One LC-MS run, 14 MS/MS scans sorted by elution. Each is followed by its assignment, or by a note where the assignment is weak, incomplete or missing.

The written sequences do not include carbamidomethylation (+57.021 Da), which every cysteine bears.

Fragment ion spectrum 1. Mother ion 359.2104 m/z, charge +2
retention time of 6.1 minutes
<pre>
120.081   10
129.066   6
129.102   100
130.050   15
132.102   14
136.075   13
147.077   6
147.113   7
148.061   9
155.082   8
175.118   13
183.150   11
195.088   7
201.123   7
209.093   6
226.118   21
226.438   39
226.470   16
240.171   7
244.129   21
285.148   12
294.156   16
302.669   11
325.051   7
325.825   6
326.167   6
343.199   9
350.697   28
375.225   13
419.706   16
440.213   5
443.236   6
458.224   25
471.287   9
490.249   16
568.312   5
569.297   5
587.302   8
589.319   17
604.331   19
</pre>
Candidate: no confident match

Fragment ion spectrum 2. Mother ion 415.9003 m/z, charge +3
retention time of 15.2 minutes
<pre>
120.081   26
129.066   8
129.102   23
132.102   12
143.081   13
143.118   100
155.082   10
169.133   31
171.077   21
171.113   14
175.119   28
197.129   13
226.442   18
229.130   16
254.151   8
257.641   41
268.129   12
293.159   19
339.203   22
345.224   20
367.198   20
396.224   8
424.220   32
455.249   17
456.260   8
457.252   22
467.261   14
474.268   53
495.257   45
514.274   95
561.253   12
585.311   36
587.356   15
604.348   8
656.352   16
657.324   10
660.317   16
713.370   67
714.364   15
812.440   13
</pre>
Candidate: unknown

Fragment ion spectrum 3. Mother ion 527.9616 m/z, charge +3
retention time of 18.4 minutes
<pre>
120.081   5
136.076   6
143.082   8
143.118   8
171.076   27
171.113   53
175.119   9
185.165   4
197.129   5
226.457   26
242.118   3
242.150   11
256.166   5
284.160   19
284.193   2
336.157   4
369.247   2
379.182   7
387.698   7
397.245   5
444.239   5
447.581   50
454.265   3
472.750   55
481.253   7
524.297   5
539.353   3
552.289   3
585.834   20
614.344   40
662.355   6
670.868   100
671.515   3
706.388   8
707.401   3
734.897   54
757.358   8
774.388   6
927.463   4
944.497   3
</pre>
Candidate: no confident match

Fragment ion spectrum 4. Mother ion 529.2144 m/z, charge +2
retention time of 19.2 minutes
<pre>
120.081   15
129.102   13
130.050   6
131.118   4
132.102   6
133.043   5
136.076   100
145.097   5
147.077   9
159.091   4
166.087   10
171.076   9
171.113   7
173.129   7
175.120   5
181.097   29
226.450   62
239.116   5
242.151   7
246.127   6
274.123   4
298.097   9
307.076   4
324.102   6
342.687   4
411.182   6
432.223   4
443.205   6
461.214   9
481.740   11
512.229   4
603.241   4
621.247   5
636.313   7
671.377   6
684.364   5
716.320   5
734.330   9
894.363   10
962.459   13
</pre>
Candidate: YCCAAADAR
Certainty: more likely than not
Matched peaks:
133.04  imm(C(cam))
136.08  imm(Y)
175.12  y(1)
324.10  b(2)
432.22  y(4)
716.32  y(7)-H2O
734.33  y(7)
894.36  y(8)

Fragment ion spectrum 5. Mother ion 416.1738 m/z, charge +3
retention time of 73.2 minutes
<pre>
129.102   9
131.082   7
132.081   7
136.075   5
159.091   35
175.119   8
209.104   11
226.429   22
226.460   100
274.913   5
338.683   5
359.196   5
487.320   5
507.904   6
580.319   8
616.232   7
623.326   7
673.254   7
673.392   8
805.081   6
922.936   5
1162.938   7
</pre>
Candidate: no peptide assigned

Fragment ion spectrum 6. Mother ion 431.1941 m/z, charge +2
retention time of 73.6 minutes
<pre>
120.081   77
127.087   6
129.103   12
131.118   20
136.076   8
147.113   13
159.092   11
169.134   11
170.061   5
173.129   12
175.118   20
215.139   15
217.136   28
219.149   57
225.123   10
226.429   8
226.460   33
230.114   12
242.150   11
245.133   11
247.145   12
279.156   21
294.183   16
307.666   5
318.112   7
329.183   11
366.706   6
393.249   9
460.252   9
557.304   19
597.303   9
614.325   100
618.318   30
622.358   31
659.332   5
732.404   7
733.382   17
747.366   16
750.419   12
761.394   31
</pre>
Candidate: no peptide assigned

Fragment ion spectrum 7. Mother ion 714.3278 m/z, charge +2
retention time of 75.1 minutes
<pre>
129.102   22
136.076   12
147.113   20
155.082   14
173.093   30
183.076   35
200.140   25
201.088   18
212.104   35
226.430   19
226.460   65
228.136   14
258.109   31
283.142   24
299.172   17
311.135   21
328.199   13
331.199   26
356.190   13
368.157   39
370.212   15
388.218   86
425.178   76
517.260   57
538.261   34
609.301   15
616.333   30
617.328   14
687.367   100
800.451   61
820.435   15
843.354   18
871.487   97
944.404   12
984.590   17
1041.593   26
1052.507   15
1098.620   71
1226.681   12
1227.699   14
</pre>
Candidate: NLQQTYEASMDK
Certainty: highly likely
Modifications: none
Precursor mass error: +0.8 ppm
Share of listed intensity explained: 12%
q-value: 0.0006
Matched peaks:
129.10  y(1)-H2O
136.08  imm(Y)
147.11  y(1)
200.14  a(2)
228.14  b(2)
328.20  a(3)
356.19  b(3)
843.35  y(7)
944.40  y(8)
Further peaks fit a co-eluting peptide: EAGAGGLAIAVEGPSK, 2+, precursor 713.88. Ions: b(2) 201.09, b(3) 258.11, y(3) 331.20, y(4) 388.22, y(5) 517.26, y(6) 616.33, y(7) 687.37, y(8) 800.45, y(9) 871.49, y(11) 1041.59, y(12) 1098.62, y(14) 1226.68

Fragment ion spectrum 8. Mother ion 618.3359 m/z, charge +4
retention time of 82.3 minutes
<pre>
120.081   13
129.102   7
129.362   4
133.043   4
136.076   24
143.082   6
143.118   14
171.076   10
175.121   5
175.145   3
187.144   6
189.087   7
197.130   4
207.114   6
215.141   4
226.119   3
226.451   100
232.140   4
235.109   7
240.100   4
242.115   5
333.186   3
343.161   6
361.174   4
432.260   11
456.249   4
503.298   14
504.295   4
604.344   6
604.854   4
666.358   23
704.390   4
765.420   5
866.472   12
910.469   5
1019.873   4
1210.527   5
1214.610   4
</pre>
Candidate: STATISGLKPGVDYTITVYAVTGR
Certainty: highly likely
Modifications: none
Precursor mass error: +1.2 ppm
Share of listed intensity explained: 38%
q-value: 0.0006
Matched peaks:
136.08  imm(Y)
171.08  b(2)-H2O
175.12  y(1)
189.09  b(2)
232.14  y(2)
242.12  b(3)-H2O
333.19  y(3)
343.16  b(4)-H2O
361.17  b(4)
432.26  y(4)
456.25  b(5)-H2O
503.30  y(5)
666.36  y(6)
765.42  y(7)
866.47  y(8)

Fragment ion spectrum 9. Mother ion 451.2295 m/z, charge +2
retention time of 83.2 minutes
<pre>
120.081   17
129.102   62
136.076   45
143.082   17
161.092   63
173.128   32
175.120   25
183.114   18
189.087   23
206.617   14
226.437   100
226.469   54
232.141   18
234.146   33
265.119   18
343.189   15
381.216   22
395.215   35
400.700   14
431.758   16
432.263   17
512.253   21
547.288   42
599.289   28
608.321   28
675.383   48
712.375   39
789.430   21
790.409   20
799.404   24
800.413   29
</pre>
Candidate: no confident match

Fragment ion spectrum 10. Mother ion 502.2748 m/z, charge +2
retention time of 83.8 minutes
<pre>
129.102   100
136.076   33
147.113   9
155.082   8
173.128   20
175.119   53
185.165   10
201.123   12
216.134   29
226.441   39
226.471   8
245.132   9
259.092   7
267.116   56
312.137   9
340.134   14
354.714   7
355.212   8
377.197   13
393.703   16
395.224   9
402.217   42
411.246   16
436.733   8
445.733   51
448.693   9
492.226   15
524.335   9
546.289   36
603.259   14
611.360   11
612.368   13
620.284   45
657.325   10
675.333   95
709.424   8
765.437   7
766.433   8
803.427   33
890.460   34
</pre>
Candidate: LSKEEIER
Certainty: highly likely
Modifications: none
Precursor mass error: +0.5 ppm
Share of listed intensity explained: 48%
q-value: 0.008
Matched peaks:
173.13  a(2)
175.12  y(1)
201.12  b(2)
216.13  int. SK
259.09  int. EE
393.70  y(6)-NH3++
402.22  y(6)++
436.73  y(7)-H2O++
445.73  y(7)++
546.29  y(4)
657.33  y(5)-H2O
675.33  y(5)
803.43  y(6)
890.46  y(7)
Further peaks fit a co-eluting peptide: QEYDEAGPSIVHR, 3+, precursor 500.91. Ions: y(3) 411.25, y(4) 524.34, y(5) 611.36, y(7) 765.44

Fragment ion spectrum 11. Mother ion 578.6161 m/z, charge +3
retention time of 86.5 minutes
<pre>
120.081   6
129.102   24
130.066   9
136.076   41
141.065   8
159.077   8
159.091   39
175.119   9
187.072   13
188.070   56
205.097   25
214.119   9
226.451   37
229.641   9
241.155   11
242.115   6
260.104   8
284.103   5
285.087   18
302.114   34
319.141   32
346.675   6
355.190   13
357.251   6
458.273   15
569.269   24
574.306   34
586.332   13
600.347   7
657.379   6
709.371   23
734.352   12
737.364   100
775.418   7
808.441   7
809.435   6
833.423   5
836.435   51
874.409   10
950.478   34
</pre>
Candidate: ADELSEKQVYDAHTK
Certainty: about even
Matched peaks:
129.10  y(1)-H2O
136.08  imm(Y)
159.08  a(2)
187.07  b(2)
734.35  y(6)
833.42  y(7)

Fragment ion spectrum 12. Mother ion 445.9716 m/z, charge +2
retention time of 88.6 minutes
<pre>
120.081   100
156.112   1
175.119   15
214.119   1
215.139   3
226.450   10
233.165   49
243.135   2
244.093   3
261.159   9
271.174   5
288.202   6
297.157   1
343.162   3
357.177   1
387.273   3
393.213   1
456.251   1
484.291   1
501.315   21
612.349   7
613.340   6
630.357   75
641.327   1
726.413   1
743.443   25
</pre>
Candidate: unidentified

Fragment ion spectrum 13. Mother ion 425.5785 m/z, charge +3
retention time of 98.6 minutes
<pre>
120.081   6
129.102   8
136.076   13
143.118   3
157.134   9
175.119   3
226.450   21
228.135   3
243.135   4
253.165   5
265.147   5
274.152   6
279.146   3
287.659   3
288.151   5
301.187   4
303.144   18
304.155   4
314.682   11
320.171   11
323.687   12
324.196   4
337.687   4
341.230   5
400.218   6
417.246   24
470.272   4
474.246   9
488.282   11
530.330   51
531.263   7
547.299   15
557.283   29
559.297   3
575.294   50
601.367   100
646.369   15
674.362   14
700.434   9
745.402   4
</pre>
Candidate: not identified

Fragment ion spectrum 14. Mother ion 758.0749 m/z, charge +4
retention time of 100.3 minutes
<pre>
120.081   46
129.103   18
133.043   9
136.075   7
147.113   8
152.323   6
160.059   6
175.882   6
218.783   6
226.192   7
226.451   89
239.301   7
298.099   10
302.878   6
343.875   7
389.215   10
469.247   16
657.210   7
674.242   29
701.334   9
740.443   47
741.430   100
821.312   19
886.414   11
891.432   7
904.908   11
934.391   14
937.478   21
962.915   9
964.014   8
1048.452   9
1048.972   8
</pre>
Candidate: CHDNFFLTADGTHCQQCPSCYALVK
Certainty: highly likely
Modifications: only the fixed ones
Precursor mass error: -0.6 ppm
Share of listed intensity explained: 39%
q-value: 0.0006
Matched peaks:
120.08  imm(F)
129.10  y(1)-H2O
133.04  a(1)
136.08  imm(Y)
147.11  y(1)
298.10  b(2)
469.25  y(8)++
657.21  b(5)-NH3
674.24  b(5)
821.31  b(6)
904.91  y(15)++
934.39  b(7)
937.48  y(8)
1048.45  y(18)++

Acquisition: Origin (species): Homo sapiens. Conditions of this sample: material: decellularized placental extracellular matrix. Peptides were generated by digestion with trypsin. The mass spectrometer used for acquisition was Orbitrap Exploris 480.